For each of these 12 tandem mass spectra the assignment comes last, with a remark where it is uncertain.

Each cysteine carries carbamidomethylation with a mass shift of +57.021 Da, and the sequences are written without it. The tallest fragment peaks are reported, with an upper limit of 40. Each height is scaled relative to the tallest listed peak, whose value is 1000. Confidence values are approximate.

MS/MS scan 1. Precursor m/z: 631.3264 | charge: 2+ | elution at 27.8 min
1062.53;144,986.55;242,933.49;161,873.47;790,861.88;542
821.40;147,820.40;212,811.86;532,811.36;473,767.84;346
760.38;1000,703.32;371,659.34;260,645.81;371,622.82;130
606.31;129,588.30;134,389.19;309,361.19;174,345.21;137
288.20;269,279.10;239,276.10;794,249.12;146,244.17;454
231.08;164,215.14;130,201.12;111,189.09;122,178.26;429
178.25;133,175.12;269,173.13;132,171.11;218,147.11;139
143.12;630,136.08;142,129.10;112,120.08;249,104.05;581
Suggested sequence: SGMLLTANETPK
ID confidence: 0.99
Other contenders: n/a
Source protein: Nucleolar protein 10 (NOL10, Q9BSC4)
Fragment ions: 147.11 y1, 244.17 y2, 345.21 y3, 588.30 y5, 659.34 y6, 760.38 y7, 873.47 y8, 986.55 y9, 276.10 b3, 389.19 b4, 129.10 y1-H2O, 361.19 a4, 622.82 precursor-NH3(2+), 215.14 internal-LT, 104.05 imm M

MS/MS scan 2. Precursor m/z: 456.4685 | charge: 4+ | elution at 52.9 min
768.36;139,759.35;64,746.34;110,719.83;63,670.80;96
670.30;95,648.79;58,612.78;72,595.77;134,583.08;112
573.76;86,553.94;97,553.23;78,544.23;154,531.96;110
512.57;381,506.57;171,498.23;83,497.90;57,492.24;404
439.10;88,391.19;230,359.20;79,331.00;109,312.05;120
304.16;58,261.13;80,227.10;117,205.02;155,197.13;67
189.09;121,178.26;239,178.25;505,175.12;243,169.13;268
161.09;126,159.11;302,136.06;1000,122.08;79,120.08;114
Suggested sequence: TSVPVDSFFSLLTSER, carrying a calcium ion in place of two protons (+37.947 Da) at an undetermined site
ID confidence: 0.90
Other contenders: n/a
Source protein: Acyl-CoA dehydrogenase family member 10 (ACAD10, Q6JQN1)
Fragment ions: 175.12 y1, 304.16 y2, 391.19 y3, 492.24 y4, 670.30 y11(2+), 719.83 y12(2+), 768.36 y13(2+), 189.09 b2, 759.35 y13-H2O(2+), 161.09 a2, 120.08 imm F, 670.80 y11(2+) 13C

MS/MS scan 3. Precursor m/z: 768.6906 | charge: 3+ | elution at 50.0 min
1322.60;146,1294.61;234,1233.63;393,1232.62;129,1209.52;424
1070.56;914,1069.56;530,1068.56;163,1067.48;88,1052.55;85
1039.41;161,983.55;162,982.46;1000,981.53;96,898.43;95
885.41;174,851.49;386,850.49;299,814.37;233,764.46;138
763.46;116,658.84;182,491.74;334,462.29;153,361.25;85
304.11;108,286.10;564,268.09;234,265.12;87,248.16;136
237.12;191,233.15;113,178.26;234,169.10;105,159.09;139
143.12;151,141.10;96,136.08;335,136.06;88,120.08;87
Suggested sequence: GINDCDLTQLGIPAAEEYFR, carrying a sodium ion in place of a proton (+21.982 Da) at an undetermined site
ID confidence: 0.40
Other contenders: n/a
Fragment ions: 814.37 y6, 885.41 y7, 982.46 y8, 491.74 y8(2+), 1067.48 y18(2+), 1039.41 b9, 1209.52 b11, 1322.60 b12, 143.12 a2, 1294.61 a12, 120.08 imm F, 136.08 imm Y

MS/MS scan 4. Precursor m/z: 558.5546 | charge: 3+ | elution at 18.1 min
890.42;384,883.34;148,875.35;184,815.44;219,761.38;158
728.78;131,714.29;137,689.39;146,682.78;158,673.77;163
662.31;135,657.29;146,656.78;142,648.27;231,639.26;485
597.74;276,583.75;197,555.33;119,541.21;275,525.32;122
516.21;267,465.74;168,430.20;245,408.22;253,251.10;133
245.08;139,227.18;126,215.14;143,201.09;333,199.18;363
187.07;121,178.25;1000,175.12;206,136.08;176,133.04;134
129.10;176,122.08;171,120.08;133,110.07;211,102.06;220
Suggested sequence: DEYERHNSYTCEA
ID confidence: 0.65
Other contenders: n/a
Fragment ions: 245.08 b2, 516.21 b8(2+), 597.74 b9(2+), 648.27 b10(2+), 201.09 y2-H2O, 639.26 b10-H2O(2+), 102.06 imm E, 110.07 imm H, 133.04 imm C(cam), 136.08 imm Y

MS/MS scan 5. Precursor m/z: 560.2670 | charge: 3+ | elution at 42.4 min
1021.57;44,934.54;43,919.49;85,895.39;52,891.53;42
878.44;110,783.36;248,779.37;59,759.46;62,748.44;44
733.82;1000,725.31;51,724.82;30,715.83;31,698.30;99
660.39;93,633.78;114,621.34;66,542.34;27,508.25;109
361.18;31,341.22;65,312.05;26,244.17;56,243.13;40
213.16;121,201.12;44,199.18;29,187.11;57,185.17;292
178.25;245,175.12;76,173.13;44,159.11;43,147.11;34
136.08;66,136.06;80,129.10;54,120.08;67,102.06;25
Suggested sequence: IVAETMNNYLFGER + a sodium ion in place of a proton (+21.982 Da) (site open)
ID confidence: 0.90
Other contenders: n/a
Source protein: MKI67 FHA domain-interacting nucleolar phosphoprotein (NIFK, Q9BYG3)
Fragment ions: 175.12 y1, 361.18 y3, 508.25 y4, 621.34 y5, 698.30 y11(2+), 733.82 y12(2+), 783.36 y13(2+), 213.16 b2, 895.39 b8, 724.82 y12-H2O(2+), 725.31 y12-NH3(2+), 185.17 a2, 102.06 imm E, 120.08 imm F, 136.08 imm Y

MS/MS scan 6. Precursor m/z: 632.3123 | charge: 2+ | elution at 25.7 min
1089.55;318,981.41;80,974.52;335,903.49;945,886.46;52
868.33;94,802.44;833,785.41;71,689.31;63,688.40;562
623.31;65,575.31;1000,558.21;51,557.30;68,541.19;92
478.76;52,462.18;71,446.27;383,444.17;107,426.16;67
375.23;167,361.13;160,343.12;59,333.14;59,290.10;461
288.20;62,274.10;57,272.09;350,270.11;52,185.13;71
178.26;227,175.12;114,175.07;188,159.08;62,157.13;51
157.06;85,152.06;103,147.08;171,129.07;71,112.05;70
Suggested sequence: SSDATNIEASIR
ID confidence: 0.99
Other contenders: n/a
Source protein: Acyl-CoA dehydrogenase family member 10 (ACAD10, Q6JQN1)
Fragment ions: 175.12 y1, 288.20 y2, 375.23 y3, 446.27 y4, 575.31 y5, 688.40 y6, 802.44 y7, 903.49 y8, 974.52 y9, 1089.55 y10, 175.07 b2, 290.10 b3, 361.13 b4, 462.18 b5, 689.31 b7, 557.30 y5-H2O, 785.41 y7-NH3, 886.46 y8-NH3, 478.76 y9-H2O(2+), 157.06 b2-H2O, 272.09 b3-H2O, 343.12 b4-H2O, 444.17 b5-H2O, 558.21 b6-H2O, 147.08 a2, 333.14 a4, 623.31 precursor-H2O(2+), 159.08 internal-AS, 274.10 internal-SDA

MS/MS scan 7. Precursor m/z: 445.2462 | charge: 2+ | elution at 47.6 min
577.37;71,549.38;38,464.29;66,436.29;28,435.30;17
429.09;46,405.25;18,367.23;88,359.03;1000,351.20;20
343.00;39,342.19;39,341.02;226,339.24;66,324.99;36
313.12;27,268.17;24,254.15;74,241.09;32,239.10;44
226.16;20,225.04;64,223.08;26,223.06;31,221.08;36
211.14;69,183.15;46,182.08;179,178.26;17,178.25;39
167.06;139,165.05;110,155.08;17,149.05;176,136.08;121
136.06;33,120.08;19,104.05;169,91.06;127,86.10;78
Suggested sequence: IPGVPIMY
ID confidence: 0.99
Other contenders: n/a
Source protein: rRNA-processing protein FCF1 homolog (FCF1, Q9Y324)
Fragment ions: 182.08 y1, 313.12 y2, 211.14 b2, 268.17 b3, 367.23 b4, 464.29 b5, 577.37 b6, 183.15 a2, 339.24 a4, 436.29 a5, 549.38 a6, 254.15 internal-PGV, 342.19 internal-PIM, 351.20 internal-PGVP, 86.10 imm L/I, 104.05 imm M, 136.08 imm Y

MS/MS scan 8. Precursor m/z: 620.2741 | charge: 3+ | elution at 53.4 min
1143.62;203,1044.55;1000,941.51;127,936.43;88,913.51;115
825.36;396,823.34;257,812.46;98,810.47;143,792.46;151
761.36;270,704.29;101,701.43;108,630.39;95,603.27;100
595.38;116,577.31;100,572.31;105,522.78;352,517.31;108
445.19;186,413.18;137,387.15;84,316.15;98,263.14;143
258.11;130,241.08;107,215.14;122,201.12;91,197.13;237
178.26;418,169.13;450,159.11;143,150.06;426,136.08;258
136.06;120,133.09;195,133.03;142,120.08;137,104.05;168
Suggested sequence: SDLEMQYETLQEELM
ID confidence: 0.90
Other contenders: n/a
Source protein: Keratin, type I cytoskeletal 9 (KRT9, P35527)
Fragment ions: 150.06 y1, 263.14 y2, 316.15 b3, 445.19 b4, 704.29 b6, 104.05 imm M, 136.08 imm Y

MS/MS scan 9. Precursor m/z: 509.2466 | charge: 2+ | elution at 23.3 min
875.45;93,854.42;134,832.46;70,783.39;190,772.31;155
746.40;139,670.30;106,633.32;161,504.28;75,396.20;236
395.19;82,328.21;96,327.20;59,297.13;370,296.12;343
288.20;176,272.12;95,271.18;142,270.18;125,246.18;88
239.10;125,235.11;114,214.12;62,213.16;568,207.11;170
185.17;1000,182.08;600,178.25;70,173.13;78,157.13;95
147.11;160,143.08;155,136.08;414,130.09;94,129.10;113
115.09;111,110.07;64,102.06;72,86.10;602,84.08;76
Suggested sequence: YALTGDEVK with a sodium ion in place of a proton (+21.982 Da); the site is not settled
ID confidence: 0.90
Other contenders: n/a
Fragment ions: 147.11 y1, 246.18 y2, 670.30 y6, 783.39 y7, 854.42 y8, 235.11 b2, 772.31 b7, 129.10 y1-H2O, 130.09 y1-NH3, 207.11 a2, 84.08 imm K-NH3, 86.10 imm L/I, 102.06 imm E, 136.08 imm Y

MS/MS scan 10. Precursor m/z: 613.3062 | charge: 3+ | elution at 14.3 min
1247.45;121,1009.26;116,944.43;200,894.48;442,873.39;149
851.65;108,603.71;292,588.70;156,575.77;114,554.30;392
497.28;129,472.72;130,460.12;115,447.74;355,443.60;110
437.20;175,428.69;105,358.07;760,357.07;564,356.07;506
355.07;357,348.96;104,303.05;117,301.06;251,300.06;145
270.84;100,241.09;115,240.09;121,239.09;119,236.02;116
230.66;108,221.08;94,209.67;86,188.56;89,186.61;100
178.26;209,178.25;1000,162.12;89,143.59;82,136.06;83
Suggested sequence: IAGHHGDQGAPGSVGPAGPR
ID confidence: 0.60
Other contenders: n/a
Fragment ions: 497.28 y5, 554.30 y6, 894.48 y10, 447.74 y10(2+), 873.39 b9, 437.20 b9(2+), 944.43 b10, 472.72 b10(2+), 428.69 b9-NH3(2+)

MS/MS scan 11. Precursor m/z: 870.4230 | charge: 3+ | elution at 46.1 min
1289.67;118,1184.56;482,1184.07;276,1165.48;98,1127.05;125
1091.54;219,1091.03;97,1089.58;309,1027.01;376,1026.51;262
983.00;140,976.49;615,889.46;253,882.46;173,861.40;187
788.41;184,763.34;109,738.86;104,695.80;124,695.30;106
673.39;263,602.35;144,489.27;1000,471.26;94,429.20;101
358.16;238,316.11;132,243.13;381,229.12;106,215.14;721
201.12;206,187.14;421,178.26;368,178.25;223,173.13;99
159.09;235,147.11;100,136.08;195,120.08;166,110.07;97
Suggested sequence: none found

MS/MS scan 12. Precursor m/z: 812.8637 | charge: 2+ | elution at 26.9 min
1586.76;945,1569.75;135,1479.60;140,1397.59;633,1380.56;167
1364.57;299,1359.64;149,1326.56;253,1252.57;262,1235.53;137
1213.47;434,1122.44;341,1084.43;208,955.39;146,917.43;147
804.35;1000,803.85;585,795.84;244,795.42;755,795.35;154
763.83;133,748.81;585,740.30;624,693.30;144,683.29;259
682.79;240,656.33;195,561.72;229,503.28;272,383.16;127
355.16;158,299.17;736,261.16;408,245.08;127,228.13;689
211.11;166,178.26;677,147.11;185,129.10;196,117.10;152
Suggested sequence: VQALEEANNDLENK plus a potassium ion in place of a proton (+37.956 Da), site not determined
ID confidence: 0.90
Other contenders: n/a
Source protein: Keratin, type I cytoskeletal 9 (KRT9, P35527)
Fragment ions: 147.11 y1, 261.16 y2, 503.28 y4, 917.43 y8, 1084.43 y9, 1213.47 y10, 1326.56 y11, 1397.59 y12, 228.13 b2, 299.17 b3, 1122.44 b10, 1235.53 b11, 1364.57 b12, 129.10 y1-H2O, 1380.56 y12-NH3, 211.11 b2-NH3, 803.85 precursor-H2O(2+), 804.35 precursor-NH3(2+)

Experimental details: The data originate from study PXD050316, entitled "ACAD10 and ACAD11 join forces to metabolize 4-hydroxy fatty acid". The material is from Homo sapiens. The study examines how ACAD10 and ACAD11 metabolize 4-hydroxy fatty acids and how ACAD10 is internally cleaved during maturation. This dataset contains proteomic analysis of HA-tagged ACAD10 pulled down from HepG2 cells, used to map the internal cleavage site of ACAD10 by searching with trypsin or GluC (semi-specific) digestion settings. Sample conditions: material: cell lysate affinity pull-down; extract: anti-HA pull-down. Protease: trypsin. Acquisition details: instrument Orbitrap Fusion Lumos, fragmentation HCD.